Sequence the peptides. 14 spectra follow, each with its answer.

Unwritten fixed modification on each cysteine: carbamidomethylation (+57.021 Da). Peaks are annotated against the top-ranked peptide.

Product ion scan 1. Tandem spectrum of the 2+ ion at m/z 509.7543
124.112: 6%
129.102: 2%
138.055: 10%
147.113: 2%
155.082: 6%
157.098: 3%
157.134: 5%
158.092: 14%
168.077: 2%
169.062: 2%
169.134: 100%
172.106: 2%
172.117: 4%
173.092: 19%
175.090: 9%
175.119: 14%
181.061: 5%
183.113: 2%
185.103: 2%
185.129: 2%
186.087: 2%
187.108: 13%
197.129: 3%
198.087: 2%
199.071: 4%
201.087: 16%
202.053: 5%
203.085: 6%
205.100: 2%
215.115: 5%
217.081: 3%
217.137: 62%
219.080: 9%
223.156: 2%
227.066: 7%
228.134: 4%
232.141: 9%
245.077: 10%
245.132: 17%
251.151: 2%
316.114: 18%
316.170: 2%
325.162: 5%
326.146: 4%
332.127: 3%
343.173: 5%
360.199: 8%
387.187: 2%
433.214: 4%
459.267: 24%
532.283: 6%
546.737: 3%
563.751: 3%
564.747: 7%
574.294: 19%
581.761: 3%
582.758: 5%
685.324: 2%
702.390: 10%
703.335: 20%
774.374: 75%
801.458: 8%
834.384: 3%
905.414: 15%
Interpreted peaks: 158.09 = y1-NH3, 173.09 = internal AE-CO, 175.09 = internal MA-CO, 175.12 = y1, 186.09 = internal QG, 201.09 = internal AE, 203.09 = internal MA, 215.12 = y2-NH3, 217.08 = internal ED-CO, 217.14 = a2, 227.07 = internal ED-H2O, 228.13 = internal VQ, 232.14 = y2, 245.08 = internal ED, 245.13 = b2, 316.11 = internal AED, 316.17 = b3, 332.13 = internal MAE, 343.17 = y3-NH3, 360.20 = y3, 459.27 = y4, 574.29 = y5, 685.32 = y6-H2O, 703.34 = y6, 774.37 = y7, 905.41 = y8
Hits:
1. LMAEDVQGR 0.99

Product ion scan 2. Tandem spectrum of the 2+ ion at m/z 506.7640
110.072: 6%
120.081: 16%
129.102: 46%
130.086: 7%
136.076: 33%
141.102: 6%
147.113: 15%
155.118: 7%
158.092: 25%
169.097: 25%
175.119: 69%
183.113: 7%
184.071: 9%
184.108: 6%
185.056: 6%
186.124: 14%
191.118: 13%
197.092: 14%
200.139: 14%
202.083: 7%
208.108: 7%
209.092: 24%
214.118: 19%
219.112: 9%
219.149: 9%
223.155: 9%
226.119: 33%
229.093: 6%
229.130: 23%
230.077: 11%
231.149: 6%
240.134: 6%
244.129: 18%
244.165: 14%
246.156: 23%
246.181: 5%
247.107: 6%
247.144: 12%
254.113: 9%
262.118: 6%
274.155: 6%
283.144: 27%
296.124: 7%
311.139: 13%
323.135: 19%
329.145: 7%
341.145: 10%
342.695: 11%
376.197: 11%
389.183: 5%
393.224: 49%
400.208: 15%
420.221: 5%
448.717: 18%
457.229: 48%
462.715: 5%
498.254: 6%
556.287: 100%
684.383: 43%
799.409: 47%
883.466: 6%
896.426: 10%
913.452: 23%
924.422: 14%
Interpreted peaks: 120.08 = F immonium, 136.08 = Y immonium, 158.09 = y1-NH3, 175.12 = y1, 186.12 = a2, 191.12 = internal FA-CO, 197.09 = b2-NH3, 202.08 = internal ND-CO, 214.12 = b2, 219.11 = internal FA, 229.13 = y2-NH3, 230.08 = internal ND, 244.13 = internal DK, 246.16 = y2, 283.14 = internal YF-CO, 311.14 = internal YF, 329.15 = b3, 342.70 = y5^2, 376.20 = y3-NH3, 393.22 = y3, 400.21 = y6^2, 448.72 = y7-NH3^2, 457.23 = y7^2, 498.25 = p-NH3^2, 556.29 = y4, 684.38 = y5, 799.41 = y6, 896.43 = y7-NH3, 913.45 = y7
Hits:
1. VNDKYFAR 0.99

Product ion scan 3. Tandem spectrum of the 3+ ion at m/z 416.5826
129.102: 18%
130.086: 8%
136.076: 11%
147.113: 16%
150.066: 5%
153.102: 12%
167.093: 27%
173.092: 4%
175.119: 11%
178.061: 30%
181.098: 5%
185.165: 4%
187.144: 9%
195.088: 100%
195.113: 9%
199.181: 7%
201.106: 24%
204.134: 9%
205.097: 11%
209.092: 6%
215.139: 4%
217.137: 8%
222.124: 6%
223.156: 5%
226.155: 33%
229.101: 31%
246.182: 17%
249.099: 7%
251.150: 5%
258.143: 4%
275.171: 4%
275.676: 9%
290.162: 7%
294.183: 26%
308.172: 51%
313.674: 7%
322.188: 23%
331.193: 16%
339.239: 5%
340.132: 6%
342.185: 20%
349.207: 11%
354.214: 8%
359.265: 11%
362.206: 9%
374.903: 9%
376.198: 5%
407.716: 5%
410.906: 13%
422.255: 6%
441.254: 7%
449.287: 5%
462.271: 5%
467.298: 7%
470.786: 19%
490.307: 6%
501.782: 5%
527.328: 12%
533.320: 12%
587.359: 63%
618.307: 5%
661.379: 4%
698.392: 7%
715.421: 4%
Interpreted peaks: 129.10 = y1-H2O, 130.09 = y1-NH3, 147.11 = y1, 167.09 = a2, 195.09 = b2, 201.11 = internal PM-CO, 223.16 = internal HL-CO, 226.16 = internal PK, 229.10 = internal PM, 246.18 = y2, 251.15 = internal HL, 290.16 = b3-H2O, 294.18 = y5^2, 308.17 = b3, 322.19 = b6-H2O^2, 331.19 = b6^2, 339.24 = internal LPK, 342.19 = internal PMI, 354.21 = internal PKQ, 359.27 = y3, 410.91 = p-NH3^3, 441.25 = internal PMIV, 462.27 = y8-NH3^2, 467.30 = internal LPKQ, 470.79 = y8^2, 490.31 = y4, 501.78 = b9^2, 527.33 = y9^2, 533.32 = b5, 587.36 = y5, 661.38 = b6, 698.39 = y6-NH3, 715.42 = y6
Hits:
1. GHLPKQPMIVK 0.99

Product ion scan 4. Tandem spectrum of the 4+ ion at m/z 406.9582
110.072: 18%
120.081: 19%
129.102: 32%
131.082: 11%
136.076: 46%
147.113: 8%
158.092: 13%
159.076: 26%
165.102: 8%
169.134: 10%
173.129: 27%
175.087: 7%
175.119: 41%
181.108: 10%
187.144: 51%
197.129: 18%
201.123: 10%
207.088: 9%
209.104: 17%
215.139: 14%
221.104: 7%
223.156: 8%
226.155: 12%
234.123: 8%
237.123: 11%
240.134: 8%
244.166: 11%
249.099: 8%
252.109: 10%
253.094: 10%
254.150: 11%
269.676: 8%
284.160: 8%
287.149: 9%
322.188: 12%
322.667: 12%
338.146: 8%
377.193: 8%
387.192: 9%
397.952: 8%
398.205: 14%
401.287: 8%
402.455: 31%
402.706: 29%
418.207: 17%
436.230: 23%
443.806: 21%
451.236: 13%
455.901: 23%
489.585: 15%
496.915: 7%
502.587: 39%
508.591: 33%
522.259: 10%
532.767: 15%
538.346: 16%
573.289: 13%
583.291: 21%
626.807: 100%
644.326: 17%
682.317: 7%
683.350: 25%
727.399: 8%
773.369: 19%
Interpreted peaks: 110.07 = H immonium, 120.08 = F immonium, 131.08 = a2, 136.08 = Y immonium, 158.09 = y1-NH3, 159.08 = b2, 173.13 = internal LS-CO, 175.12 = y1, 181.11 = internal AH-CO, 187.14 = internal TL-CO, 197.13 = internal TL-H2O, 201.12 = internal LS, 209.10 = internal AH, 215.14 = internal TL, 252.11 = internal HN, 287.15 = y4^2, 322.19 = y2, 322.67 = y5^2, 338.15 = internal EAH, 387.19 = y6^2, 402.46 = p-H2O^4, 402.71 = p-H2O^4 13C, 418.21 = y10^3, 436.23 = y3, 451.24 = y7^2, 455.90 = y11^3, 489.59 = y12^3, 508.59 = y13^3, 522.26 = internal TYKE, 532.77 = y8^2, 573.29 = y4, 583.29 = y9^2, 626.81 = y10^2, 644.33 = y5, 683.35 = y11^2, 773.37 = y6
Hits:
1. TGTLSTYKEAHNFR 0.99

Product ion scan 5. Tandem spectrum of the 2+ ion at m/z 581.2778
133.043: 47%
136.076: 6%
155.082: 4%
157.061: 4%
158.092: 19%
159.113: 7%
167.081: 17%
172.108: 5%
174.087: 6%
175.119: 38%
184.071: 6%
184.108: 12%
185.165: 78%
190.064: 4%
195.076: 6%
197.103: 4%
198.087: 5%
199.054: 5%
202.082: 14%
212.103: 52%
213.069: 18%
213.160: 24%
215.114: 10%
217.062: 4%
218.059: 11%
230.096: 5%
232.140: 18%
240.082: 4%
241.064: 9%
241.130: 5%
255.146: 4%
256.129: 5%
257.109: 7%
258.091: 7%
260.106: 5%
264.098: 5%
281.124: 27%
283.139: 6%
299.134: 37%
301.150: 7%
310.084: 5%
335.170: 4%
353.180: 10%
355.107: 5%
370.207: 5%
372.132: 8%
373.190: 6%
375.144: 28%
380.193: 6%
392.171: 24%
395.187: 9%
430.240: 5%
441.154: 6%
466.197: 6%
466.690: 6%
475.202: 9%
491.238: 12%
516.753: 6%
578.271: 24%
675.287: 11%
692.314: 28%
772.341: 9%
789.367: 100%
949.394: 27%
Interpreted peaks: 133.04 = C(cam) immonium, 158.09 = y1-NH3, 174.09 = internal NS-CO, 175.12 = y1, 184.07 = internal NS-H2O, 184.11 = internal PN-CO, 185.17 = a2, 190.06 = internal CG-CO, 202.08 = internal NS, 212.10 = internal PN, 213.16 = b2, 215.11 = y2-NH3, 218.06 = internal CG, 230.10 = internal CP-CO, 232.14 = y2, 258.09 = internal CP, 260.11 = internal VC, 281.12 = y5-NH3^2, 283.14 = internal NSV-H2O, 299.13 = internal PNS, 301.15 = internal NSV, 372.13 = internal CPN, 373.19 = b3, 375.14 = y3-NH3, 392.17 = y3, 395.19 = y7^2, 466.20 = y8-H2O^2, 466.69 = y8-NH3^2, 475.20 = y8^2, 491.24 = y4, 578.27 = y5, 675.29 = y6-NH3, 692.31 = y6, 772.34 = y7-NH3, 789.37 = y7, 949.39 = y8
Hits:
1. VLCPNSVCGR 0.99

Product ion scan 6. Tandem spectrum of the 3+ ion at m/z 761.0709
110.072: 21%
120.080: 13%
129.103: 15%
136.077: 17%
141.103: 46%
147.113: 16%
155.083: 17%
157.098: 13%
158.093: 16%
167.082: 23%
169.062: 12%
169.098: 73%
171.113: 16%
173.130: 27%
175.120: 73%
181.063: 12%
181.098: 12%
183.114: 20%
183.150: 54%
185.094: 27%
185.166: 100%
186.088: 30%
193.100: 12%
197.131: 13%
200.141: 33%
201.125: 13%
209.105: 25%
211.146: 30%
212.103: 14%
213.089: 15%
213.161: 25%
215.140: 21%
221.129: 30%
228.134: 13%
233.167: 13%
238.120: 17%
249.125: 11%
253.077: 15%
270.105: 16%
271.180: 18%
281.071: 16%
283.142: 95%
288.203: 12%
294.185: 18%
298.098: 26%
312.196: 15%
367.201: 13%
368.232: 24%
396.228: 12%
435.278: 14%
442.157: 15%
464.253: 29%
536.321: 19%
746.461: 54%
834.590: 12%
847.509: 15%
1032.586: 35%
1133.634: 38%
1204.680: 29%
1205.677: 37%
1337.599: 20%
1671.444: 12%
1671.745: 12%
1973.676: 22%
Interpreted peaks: 110.07 = H immonium, 120.08 = F immonium, 158.09 = y1-NH3, 175.12 = y1, 185.17 = a2, 213.16 = b2, 271.18 = y2-NH3, 283.14 = internal PAN, 288.20 = y2, 294.19 = internal TPI-H2O, 312.20 = internal TPI, 396.23 = internal LPAN, 435.28 = y3, 536.32 = y4, 746.46 = y6, 847.51 = y7, 1032.59 = y9, 1133.63 = y10, 1204.68 = y11, 1205.68 = y11 13C
Hits:
1. VLPANIGDCHATGQTPITFIR 0.99

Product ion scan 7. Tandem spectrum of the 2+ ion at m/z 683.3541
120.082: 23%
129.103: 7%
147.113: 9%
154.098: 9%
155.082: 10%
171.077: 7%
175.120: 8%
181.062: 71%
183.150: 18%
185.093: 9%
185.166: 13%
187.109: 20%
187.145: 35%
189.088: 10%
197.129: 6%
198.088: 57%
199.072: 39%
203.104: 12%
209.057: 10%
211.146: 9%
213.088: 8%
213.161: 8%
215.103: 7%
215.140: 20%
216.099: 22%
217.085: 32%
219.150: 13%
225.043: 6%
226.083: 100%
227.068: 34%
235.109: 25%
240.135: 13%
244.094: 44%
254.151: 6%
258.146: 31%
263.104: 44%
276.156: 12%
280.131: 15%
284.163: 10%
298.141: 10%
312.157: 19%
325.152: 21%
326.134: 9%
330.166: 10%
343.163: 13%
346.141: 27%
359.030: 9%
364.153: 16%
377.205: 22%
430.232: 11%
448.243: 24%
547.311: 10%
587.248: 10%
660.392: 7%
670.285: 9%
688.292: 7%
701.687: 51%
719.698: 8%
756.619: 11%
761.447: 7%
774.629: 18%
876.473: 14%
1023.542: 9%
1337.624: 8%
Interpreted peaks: 120.08 = F immonium, 129.10 = y1-H2O, 147.11 = y1, 216.10 = a2, 226.08 = b2-H2O, 227.07 = b2-NH3, 244.09 = b2, 258.15 = y2-H2O, 276.16 = y2, 312.16 = internal DTL-H2O, 325.15 = b3-H2O, 326.13 = b3-NH3, 330.17 = internal DTL, 343.16 = b3, 346.14 = internal FDT-H2O, 364.15 = internal FDT, 377.21 = y3, 430.23 = y4-H2O, 448.24 = y4, 547.31 = y5, 587.25 = b5-H2O, 660.39 = y6, 688.29 = b6-H2O, 761.45 = y7, 876.47 = y8, 1023.54 = y9
Hits:
1. QDVFDTLVATEK 0.99

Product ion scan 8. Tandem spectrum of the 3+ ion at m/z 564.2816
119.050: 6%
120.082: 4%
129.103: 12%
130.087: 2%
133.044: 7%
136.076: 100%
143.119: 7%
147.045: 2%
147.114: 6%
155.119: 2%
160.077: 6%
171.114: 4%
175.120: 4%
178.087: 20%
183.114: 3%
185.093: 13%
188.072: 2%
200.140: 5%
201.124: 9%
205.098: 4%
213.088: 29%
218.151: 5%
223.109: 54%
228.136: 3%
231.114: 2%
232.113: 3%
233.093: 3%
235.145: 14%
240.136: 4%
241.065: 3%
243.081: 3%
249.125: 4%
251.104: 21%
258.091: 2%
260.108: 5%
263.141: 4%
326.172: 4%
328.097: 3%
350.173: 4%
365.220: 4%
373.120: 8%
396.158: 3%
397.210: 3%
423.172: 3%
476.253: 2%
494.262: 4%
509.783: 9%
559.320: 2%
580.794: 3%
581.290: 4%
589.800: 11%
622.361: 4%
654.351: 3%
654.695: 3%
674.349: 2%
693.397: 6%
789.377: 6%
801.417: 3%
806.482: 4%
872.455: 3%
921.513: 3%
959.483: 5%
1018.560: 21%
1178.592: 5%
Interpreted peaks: 120.08 = F immonium, 129.10 = y1-H2O, 130.09 = y1-NH3, 133.04 = C(cam) immonium, 136.08 = Y immonium, 147.11 = y1, 183.11 = y3^2, 185.09 = internal PD-CO, 200.14 = y2-H2O, 201.12 = y2-NH3, 213.09 = internal PD, 218.15 = y2, 223.11 = a2, 232.11 = internal VC-CO, 233.09 = b2-H2O, 235.15 = internal YV-CO, 251.10 = b2, 258.09 = internal CP, 260.11 = internal VC, 263.14 = internal YV, 326.17 = internal PDI, 350.17 = internal SYV, 365.22 = y3, 373.12 = internal CPD, 396.16 = b3-H2O, 397.21 = internal PDIA, 423.17 = internal YVC, 476.25 = y4-H2O, 494.26 = y4, 509.78 = y9^2, 580.79 = y10-H2O^2, 581.29 = y10-NH3^2, 589.80 = y10^2, 622.36 = y5, 654.35 = internal PDIAKE, 693.40 = y6, 806.48 = y7, 921.51 = y8, 1018.56 = y9, 1178.59 = y10
Hits:
1. YSYVCPDIAKEFAK 0.99

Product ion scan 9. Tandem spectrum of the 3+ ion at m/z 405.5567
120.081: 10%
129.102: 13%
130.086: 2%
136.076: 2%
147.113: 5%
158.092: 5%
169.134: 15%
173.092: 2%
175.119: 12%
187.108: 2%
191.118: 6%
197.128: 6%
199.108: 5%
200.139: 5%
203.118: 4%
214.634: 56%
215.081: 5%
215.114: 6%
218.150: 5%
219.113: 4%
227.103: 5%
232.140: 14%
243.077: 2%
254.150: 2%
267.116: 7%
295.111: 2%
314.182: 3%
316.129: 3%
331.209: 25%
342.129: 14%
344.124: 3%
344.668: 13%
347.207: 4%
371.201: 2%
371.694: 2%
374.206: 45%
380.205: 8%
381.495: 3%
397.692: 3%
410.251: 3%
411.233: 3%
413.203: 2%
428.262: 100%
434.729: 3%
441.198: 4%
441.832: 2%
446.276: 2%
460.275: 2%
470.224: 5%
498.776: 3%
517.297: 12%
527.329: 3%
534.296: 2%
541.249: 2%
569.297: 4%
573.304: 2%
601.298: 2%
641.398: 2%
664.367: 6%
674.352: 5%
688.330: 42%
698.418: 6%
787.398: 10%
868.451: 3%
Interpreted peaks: 120.08 = F immonium, 158.09 = y1-NH3, 169.13 = internal VP-CO, 175.12 = y1, 191.12 = a2, 197.13 = internal VP, 199.11 = internal PE-CO, 200.14 = internal AK, 214.63 = y4^2, 215.11 = y2-NH3, 219.11 = b2, 227.10 = internal PE, 232.14 = y2, 254.15 = internal PVG, 314.18 = y3-NH3, 331.21 = y3, 342.13 = internal PED, 344.67 = b6^2, 347.21 = b3, 410.25 = y4-H2O, 411.23 = y4-NH3, 428.26 = y4, 434.73 = y8^2, 441.20 = internal PEDV, 470.22 = internal KPED, 498.78 = y9^2, 527.33 = y5, 534.30 = y10^2, 573.30 = b5, 688.33 = b6, 787.40 = b7, 868.45 = y8
Hits:
1. FAKPEDVPVGR 0.99

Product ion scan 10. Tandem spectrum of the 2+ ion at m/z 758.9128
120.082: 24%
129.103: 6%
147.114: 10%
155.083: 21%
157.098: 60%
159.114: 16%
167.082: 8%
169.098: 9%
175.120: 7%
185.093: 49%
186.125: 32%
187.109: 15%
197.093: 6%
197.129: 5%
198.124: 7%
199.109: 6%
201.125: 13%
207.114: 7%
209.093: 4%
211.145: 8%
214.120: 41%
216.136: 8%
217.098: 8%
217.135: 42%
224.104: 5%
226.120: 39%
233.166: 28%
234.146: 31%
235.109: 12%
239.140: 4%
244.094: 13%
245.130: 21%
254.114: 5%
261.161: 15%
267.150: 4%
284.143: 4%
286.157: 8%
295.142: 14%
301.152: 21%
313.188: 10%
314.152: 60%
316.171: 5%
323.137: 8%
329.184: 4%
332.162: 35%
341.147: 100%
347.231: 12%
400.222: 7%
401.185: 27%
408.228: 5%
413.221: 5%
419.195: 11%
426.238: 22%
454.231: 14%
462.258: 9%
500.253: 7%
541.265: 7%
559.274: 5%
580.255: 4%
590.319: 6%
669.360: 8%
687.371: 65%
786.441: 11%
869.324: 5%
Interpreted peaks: 120.08 = F immonium, 129.10 = y1-H2O, 147.11 = y1, 155.08 = internal PG, 157.10 = a2, 159.11 = internal SV-CO, 167.08 = b2-H2O, 169.10 = internal SV-H2O, 185.09 = b2, 186.13 = internal VN-CO, 187.11 = internal SV, 197.13 = internal VP, 201.13 = internal LS, 207.11 = internal FS-CO, 214.12 = internal VN, 216.14 = y2-H2O, 217.10 = internal FS-H2O, 217.14 = internal PF-CO, 226.12 = internal PGA, 234.15 = y2, 235.11 = internal FS, 244.09 = internal GAD, 245.13 = internal PF, 301.15 = internal SVN, 313.19 = internal VNV, 314.15 = b3-H2O, 332.16 = b3, 341.15 = internal PGAD, 347.23 = y3, 400.22 = internal SVNV, 401.19 = b4-H2O, 419.20 = b4, 454.23 = internal PGADL, 462.26 = y4, 500.25 = b5-H2O, 541.27 = internal PGADLS, 590.32 = y6, 669.36 = y7-H2O, 687.37 = y7, 786.44 = y8
Hits:
1. SPFSVNVVPGADLSK 0.99

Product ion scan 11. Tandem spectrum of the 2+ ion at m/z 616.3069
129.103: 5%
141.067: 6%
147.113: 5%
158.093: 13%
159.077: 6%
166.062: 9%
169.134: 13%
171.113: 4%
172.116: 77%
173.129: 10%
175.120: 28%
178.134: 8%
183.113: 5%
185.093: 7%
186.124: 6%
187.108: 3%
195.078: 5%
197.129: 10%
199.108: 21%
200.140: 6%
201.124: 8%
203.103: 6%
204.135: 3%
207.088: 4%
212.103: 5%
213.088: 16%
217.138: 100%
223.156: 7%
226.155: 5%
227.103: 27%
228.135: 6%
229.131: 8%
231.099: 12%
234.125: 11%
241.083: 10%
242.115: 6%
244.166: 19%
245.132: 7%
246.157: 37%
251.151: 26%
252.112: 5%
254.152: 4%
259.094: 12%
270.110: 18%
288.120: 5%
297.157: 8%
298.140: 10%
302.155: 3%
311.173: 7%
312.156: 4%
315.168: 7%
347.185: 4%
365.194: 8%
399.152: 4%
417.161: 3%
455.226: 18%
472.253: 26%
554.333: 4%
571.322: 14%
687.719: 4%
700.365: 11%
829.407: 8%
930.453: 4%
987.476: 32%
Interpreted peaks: 158.09 = y1-NH3, 175.12 = y1, 217.14 = a2, 229.13 = y2-NH3, 245.13 = b2, 246.16 = y2, 270.11 = internal GTE-H2O, 288.12 = internal GTE, 298.14 = internal PEA, 302.16 = b3, 417.16 = internal GTEE, 455.23 = y4-NH3, 472.25 = y4, 571.32 = y5, 700.37 = y6, 829.41 = y7, 930.45 = y8, 987.48 = y9
Hits:
1. MIGTEEVPEAR 0.99

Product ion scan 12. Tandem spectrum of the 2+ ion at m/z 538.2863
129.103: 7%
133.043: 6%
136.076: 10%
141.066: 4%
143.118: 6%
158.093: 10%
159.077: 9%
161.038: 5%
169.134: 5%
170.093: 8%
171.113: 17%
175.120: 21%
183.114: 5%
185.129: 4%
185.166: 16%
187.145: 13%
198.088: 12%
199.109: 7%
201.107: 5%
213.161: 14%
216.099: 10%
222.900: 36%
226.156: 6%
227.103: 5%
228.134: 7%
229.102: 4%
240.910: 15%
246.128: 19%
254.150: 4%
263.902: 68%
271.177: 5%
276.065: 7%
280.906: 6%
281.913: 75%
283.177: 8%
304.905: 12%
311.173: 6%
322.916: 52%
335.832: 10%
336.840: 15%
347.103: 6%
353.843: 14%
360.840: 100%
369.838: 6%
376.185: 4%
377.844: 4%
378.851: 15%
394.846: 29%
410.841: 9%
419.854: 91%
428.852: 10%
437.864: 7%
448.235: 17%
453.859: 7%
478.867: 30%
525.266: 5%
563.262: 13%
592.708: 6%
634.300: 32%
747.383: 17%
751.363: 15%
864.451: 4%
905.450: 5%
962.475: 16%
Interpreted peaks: 133.04 = C(cam) immonium, 143.12 = a2, 158.09 = y1-NH3, 171.11 = b2, 175.12 = y1, 228.13 = b3, 271.18 = y2-NH3, 311.17 = b4-H2O, 448.24 = y3, 563.26 = y4, 634.30 = y5, 747.38 = y6, 905.45 = y8, 962.48 = y9
Hits:
1. LGGTLADCIR 0.99

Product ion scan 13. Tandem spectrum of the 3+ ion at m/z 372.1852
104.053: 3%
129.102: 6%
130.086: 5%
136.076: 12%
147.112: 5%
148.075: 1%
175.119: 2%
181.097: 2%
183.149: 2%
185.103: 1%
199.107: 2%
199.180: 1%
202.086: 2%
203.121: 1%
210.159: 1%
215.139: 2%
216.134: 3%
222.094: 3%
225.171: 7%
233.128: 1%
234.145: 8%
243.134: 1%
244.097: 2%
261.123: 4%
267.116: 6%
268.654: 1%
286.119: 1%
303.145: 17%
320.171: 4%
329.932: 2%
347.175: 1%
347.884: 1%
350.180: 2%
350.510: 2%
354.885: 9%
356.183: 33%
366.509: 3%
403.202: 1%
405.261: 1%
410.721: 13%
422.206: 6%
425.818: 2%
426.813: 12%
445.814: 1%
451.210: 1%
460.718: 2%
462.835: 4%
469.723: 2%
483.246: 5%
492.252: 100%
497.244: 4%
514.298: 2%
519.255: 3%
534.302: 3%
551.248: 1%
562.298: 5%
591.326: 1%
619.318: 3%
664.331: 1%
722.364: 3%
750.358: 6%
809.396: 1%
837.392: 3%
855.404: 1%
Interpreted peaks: 104.05 = M immonium, 129.10 = y1-H2O, 130.09 = y1-NH3, 136.08 = Y immonium, 147.11 = y1, 215.14 = internal LE-CO, 216.13 = y2-H2O, 234.15 = y2, 243.13 = internal LE, 267.12 = a2, 320.17 = internal YR, 347.18 = b5^2, 366.51 = p-NH3^3, 410.72 = y7^2, 422.21 = y4, 451.21 = b3, 483.25 = y8-H2O^2, 492.25 = y8^2, 551.25 = y5, 562.30 = internal YRLE, 664.33 = y6, 722.36 = a6, 750.36 = b6
Hits:
1. MYRLEGMSK 0.99

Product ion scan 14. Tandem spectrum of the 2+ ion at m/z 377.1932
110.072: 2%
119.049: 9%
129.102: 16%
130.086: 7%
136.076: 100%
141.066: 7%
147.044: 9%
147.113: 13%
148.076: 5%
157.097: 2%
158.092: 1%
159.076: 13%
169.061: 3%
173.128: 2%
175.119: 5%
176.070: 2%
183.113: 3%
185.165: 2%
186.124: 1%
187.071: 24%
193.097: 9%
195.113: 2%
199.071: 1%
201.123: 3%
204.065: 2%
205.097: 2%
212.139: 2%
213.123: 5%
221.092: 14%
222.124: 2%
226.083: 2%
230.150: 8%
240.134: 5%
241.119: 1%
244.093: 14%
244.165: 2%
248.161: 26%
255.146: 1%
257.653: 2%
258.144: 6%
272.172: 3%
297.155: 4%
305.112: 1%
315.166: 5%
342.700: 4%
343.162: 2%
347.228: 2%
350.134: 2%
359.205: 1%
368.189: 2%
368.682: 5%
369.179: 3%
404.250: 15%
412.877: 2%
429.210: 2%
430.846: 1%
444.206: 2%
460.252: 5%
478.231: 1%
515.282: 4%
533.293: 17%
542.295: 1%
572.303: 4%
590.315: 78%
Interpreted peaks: 129.10 = y1-H2O, 130.09 = y1-NH3, 136.08 = Y immonium, 147.11 = y1, 157.10 = internal GV, 159.08 = internal GE-CO, 169.06 = internal GE-H2O, 173.13 = internal VT-CO, 183.11 = internal VT-H2O, 187.07 = internal GE, 193.10 = a2, 201.12 = internal VT, 221.09 = b2, 226.08 = internal GEG-H2O, 230.15 = y2-H2O, 244.09 = internal GEG, 248.16 = y2, 258.14 = y5-H2O^2, 343.16 = internal GEGV, 347.23 = y3, 350.13 = b3, 368.19 = p-H2O^2, 368.68 = p-NH3^2, 404.25 = y4, 515.28 = y5-H2O, 533.29 = y5, 572.30 = y6-H2O, 590.32 = y6
Hits:
1. YGEGVTK 0.99

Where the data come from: Taxonomy: Mytilus galloprovincialis. Marine mussels were exposed for 3 days to benzo[a]pyrene, fullerene (nC60) or mixtures of benzo[a]pyrene with 1 mg/L nC60, against a DMSO vehicle control, to study the interaction of the two contaminants. Label-free shotgun proteomics of digestive gland tissue (3 pooled mussels per replicate) was used alongside DNA damage biomarkers and chemical uptake measurements. Experimental condition: material: digestive gland. The protease used was trypsin. Instrument = LTQ Orbitrap Velos.